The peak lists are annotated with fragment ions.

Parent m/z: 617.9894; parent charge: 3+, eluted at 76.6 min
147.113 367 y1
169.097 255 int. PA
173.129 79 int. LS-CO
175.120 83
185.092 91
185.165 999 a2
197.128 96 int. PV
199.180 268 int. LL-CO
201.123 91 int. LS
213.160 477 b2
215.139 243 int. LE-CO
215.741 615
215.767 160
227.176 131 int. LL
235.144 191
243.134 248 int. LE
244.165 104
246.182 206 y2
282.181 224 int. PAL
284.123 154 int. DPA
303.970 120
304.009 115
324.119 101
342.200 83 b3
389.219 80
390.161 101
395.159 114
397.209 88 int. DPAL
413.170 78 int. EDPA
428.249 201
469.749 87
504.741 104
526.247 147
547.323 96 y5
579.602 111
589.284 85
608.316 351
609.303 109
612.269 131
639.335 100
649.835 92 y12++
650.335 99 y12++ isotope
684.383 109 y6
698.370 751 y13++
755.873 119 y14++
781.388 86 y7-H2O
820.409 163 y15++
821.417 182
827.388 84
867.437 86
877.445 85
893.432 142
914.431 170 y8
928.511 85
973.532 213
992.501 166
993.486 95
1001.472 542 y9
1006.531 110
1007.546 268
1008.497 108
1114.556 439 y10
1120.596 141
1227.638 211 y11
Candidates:
1. VLEDPALLSDDHFGPVK | 0.99
Modifications: none
Molecular formula: C84H130N20O27
Mass error: +2.7 ppm
Explained intensity: 58%
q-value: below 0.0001
From protein: NAD kinase (NADK, F1MCL6)
Protein's organism: Bos taurus

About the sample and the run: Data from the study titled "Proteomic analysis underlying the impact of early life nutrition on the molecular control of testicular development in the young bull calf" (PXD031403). Species: Bos taurus. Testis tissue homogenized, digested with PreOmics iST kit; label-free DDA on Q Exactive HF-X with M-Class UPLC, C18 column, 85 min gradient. Experimental condition: material: testes parenchyma. Peptides were generated by digestion with trypsin. Fragment ions were generated by HCD.